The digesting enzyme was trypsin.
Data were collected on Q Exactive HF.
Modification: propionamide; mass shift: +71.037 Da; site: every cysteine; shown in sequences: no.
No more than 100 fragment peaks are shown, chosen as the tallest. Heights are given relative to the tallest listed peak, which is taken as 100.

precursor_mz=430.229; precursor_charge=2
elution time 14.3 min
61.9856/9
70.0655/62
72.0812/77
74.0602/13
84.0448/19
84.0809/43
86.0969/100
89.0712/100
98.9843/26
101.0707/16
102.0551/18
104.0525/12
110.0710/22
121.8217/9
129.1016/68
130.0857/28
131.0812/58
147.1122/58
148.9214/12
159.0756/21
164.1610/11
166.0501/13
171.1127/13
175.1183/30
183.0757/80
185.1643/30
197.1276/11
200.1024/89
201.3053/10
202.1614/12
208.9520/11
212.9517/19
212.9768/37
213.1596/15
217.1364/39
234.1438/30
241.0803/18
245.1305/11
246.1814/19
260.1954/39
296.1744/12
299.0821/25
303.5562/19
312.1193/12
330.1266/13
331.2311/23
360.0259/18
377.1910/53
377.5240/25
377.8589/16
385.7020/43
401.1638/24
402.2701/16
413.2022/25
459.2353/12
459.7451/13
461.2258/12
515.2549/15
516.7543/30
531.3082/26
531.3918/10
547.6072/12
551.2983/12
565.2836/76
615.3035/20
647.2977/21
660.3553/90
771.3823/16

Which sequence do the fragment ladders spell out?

From precursor m/z 430.229 and charge 2+, the neutral mass comes to 858.443 Da.

y series (read from the C-terminus; start 19.018, water plus a proton):
y1 147.1122: +128.0944 = K
y2 260.1954: +113.0832 = L/I
y3 331.2311: +71.0357 = A
y4 402.2701: +71.0390 = A
y5 531.3082: +129.0381 = E
y6 660.3553: +129.0471 = E
From the final y ion to the whole peptide (MH+): 199.10 = a gap that fits A + Q (order open)

Sequence with mass gaps: {199.10}EEAALK. L is written for L/I.

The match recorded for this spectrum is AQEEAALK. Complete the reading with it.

- AQ: calculated 199.096, observed 199.10
Its calculated mass is 858.445 Da, and the precursor gives 858.443.

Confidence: 99%
Marked peaks:
  86.0969 L/I immonium
  660.3553 y6
  200.1024 b2
  183.0757 b2-NH3
  129.1016 y1-H2O
  147.1122 y1
  84.0809 K-NH3 immonium
  385.7020 y7-H2O^2
  260.1954 y2
  130.0857 y1-NH3
  531.3082 y5
  401.1638 internal EEAA
  331.2311 y3
  84.0448 E-H2O immonium
  102.0551 E immonium
  402.2701 y4
  771.3823 y7-NH3
  101.0707 Q immonium
  330.1266 internal EEA
  312.1193 b3-NH3